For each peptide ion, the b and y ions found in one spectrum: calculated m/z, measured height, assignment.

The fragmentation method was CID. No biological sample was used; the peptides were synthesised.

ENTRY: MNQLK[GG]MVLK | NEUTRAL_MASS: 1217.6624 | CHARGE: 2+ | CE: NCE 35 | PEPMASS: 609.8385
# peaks
246.091[160] (b2)
260.197[230] (y2)
359.265[190] (y3)
366.725[20] (y5++)
374.149[320] (b3)
430.710[40] (b6++)
480.244[30] (b7++)
487.233[410] (b4)
490.306[729] (y4)
536.786[20] (b8++)
544.318[629] (y8++)
729.371[300] (b5)
732.444[999] (y5)
845.528[729] (y6)
860.412[150] (b6)
959.480[310] (b7)
973.586[430] (y7)
1072.564[490] (b8)
1087.629[80] (y8)

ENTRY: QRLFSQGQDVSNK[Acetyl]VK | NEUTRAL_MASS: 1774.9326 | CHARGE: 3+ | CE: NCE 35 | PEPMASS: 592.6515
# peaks
246.181[40] (y2)
285.167[40] (b2)
309.184[10] (y5++)
316.679[10] (b5++)
358.719[40] (y6++)
380.709[40] (b6++)
398.251[30] (b3)
409.219[80] (b7++)
416.287[80] (y3)
473.249[340] (b8++)
480.261[100] (y8++)
508.772[160] (y9++)
530.330[759] (y4)
545.319[150] (b4)
572.801[50] (y10++)
580.296[430] (b10++)
616.318[120] (y11++)
617.362[999] (y5)
623.812[90] (b11++)
632.352[70] (b5)
680.834[30] (b12++)
689.852[20] (y12++)
716.430[490] (y6)
746.394[70] (y13++)
760.410[180] (b6)
765.887[80] (b13++)
815.421[330] (b14++)
817.432[80] (b7)
831.457[559] (y7)
945.490[40] (b8)
959.516[50] (y8)
1016.537[80] (y9)
1060.517[30] (b9)

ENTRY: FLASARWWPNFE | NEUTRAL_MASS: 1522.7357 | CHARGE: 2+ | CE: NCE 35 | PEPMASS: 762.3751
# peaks
261.160[20] (b2)
295.129[30] (y2)
419.229[20] (b4)
490.266[10] (b5)
506.225[689] (y4)
509.767[10] (b8++)
558.293[30] (b9++)
596.780[30] (y9++)
615.314[30] (b10++)
632.299[100] (y10++)
646.367[60] (b6)
688.841[230] (y11++)
692.304[100] (y5)
832.446[90] (b7)
878.383[30] (y6)
1018.526[999] (b8)
1034.484[40] (y7)
1105.521[20] (y8)
1192.553[30] (y9)
1229.621[40] (b10)
1263.591[30] (y10)

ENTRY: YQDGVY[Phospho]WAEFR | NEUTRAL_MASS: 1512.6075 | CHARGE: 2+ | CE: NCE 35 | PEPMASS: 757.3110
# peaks
322.187[40] (y2)
354.677[10] (y5++)
407.156[809] (b3)
451.230[90] (y3)
464.178[10] (b4)
476.192[10] (y6++)
522.267[30] (y4)
525.726[30] (y7++)
554.237[320] (y8++)
563.246[999] (b5)
611.750[190] (y9++)
675.779[70] (y10++)
708.346[480] (y5)
806.276[40] (b6)
951.376[779] (y6)
992.355[10] (b7)
1063.392[20] (b8)
1107.466[300] (y8)
1339.503[280] (b10)

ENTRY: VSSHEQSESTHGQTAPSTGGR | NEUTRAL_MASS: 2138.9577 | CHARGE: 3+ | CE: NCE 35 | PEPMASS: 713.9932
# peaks
239.124[10] (y5++)
287.651[40] (y6++)
289.162[10] (y3)
390.210[20] (y4)
411.199[80] (b4)
442.691[30] (b8++)
466.233[10] (y10++)
477.242[50] (y5)
486.207[20] (b9++)
534.763[220] (y11++)
540.241[180] (b5)
574.294[999] (y6)
585.286[20] (y12++)
605.260[190] (b11++)
628.803[350] (y13++)
633.771[330] (b12++)
645.331[410] (y7)
668.300[200] (b6)
693.324[160] (y14++)
697.800[430] (b13++)
736.840[450] (y15++)
746.379[539] (y8)
748.324[200] (b14++)
755.332[30] (b7)
783.843[400] (b15++)
800.869[370] (y16++)
832.369[10] (b16++)
865.390[669] (y17++)
874.438[190] (y9)
875.885[100] (b17++)
884.374[170] (b8)
931.459[799] (y10)
933.920[100] (y18++)
954.920[20] (b19++)
971.406[30] (b9)
977.436[230] (y19++)
1020.952[60] (y20++)
1068.518[50] (y11)
1072.454[60] (b10)
1209.513[30] (b11)
1266.535[20] (b12)

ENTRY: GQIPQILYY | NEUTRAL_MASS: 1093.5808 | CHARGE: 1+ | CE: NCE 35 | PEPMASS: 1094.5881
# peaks
524.283[30] (b5)
637.367[350] (b6)
750.451[599] (b7)
796.424[999] (y6)
909.508[110] (y7)
913.514[949] (b8)

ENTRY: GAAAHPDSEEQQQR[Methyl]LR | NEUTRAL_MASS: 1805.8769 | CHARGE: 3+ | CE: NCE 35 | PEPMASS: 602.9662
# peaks
200.103[30] (b3)
271.140[20] (b4)
408.199[260] (b5)
421.751[70] (y6++)
483.202[10] (b10++)
486.273[50] (y7++)
505.252[10] (b6)
586.378[30] (y4)
594.310[310] (y9++)
620.279[20] (b7)
651.823[70] (y10++)
700.350[999] (y11++)
760.348[40] (b14++)
768.879[579] (y12++)
804.398[160] (y13++)
816.890[40] (b15++)
836.353[20] (b9)
839.916[110] (y14++)
965.396[20] (b10)

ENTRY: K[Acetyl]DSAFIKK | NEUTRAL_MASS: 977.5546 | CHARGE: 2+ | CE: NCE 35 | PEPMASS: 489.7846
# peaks
147.113[80] (y1)
268.184[130] (y4++)
275.208[240] (y2)
286.140[450] (b2)
373.172[100] (b3)
388.292[130] (y3)
404.732[20] (y7++)
416.732[20] (b7++)
444.209[40] (b4)
535.360[130] (y4)
591.277[160] (b5)
606.397[110] (y5)
693.429[999] (y6)
704.361[260] (b6)
808.456[190] (y7)
832.456[70] (b7)

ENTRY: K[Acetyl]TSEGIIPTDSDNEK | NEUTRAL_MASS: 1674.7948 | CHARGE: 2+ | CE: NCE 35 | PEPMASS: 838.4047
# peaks
272.160[10] (b2)
359.193[10] (b3)
488.235[30] (b4)
592.257[40] (y5)
658.341[70] (b6)
659.312[10] (y12++)
707.284[20] (y6)
753.352[240] (y14++)
771.425[290] (b7)
808.332[10] (y7)
905.385[999] (y8)
1018.469[270] (y9)
1084.552[20] (b10)
1131.553[20] (y10)
1188.574[90] (y11)
1317.617[20] (y12)
1404.649[50] (y13)

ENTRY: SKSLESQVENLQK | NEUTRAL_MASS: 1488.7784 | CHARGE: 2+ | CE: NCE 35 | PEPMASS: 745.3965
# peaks
216.134[70] (b2)
275.171[80] (y2)
303.166[60] (b3)
388.255[100] (y3)
416.250[80] (b4)
502.298[360] (y4)
537.775[10] (y9++)
545.293[270] (b5)
594.317[20] (y10++)
608.314[60] (b11++)
631.341[450] (y5)
632.325[180] (b6)
637.833[10] (y11++)
672.344[50] (b12++)
701.880[80] (y12++)
730.409[330] (y6)
760.384[100] (b7)
858.468[160] (y7)
859.452[330] (b8)
945.500[999] (y8)
988.495[310] (b9)
1074.543[500] (y9)
1102.537[140] (b10)
1187.627[290] (y10)
1215.622[230] (b11)
1274.659[839] (y11)
1343.680[210] (b12)

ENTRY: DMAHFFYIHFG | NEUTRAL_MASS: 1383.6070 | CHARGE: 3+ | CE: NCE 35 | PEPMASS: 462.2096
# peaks
237.129[10] (y4++)
247.075[90] (b2)
318.112[40] (b3)
360.167[30] (y3)
375.157[50] (b6++)
473.251[80] (y4)
534.259[40] (y8++)
569.777[999] (y9++)
581.761[30] (b9++)
635.297[50] (y10++)
636.314[140] (y5)
749.308[20] (b6)
930.451[20] (y7)

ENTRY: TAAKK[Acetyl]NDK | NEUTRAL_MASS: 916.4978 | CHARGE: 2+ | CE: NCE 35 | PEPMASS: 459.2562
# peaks
147.113[70] (y1)
173.092[110] (b2)
244.129[120] (b3)
262.140[40] (y2)
271.668[20] (b5++)
328.690[10] (b6++)
337.695[240] (y5++)
372.224[60] (b4)
373.214[999] (y6++)
376.183[70] (y3)
386.203[40] (b7++)
408.732[310] (y7++)
542.330[80] (b5)
546.288[300] (y4)
656.373[80] (b6)
674.383[120] (y5)
745.420[500] (y6)
771.400[290] (b7)

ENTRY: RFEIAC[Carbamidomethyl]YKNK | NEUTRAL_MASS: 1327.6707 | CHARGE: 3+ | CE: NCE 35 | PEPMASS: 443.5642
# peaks
147.113[161] (y1)
195.129[11] (y3++)
217.113[34] (b3++)
261.156[161] (y2)
273.655[23] (b4++)
276.661[92] (y4++)
304.177[69] (b2)
309.174[161] (b5++)
356.676[448] (y5++)
389.251[218] (y3)
392.195[413] (y6++)
433.219[964] (b3)
448.737[11] (y7++)
470.721[46] (b7++)
513.258[69] (y8++)
534.768[149] (b8++)
546.303[999] (b4)
552.314[735] (y4)
586.792[115] (y9++)
591.790[562] (b9++)
617.341[804] (b5)
712.345[528] (y5)
777.371[138] (b6)
783.382[161] (y6)
940.435[115] (b7)
1068.530[34] (b8)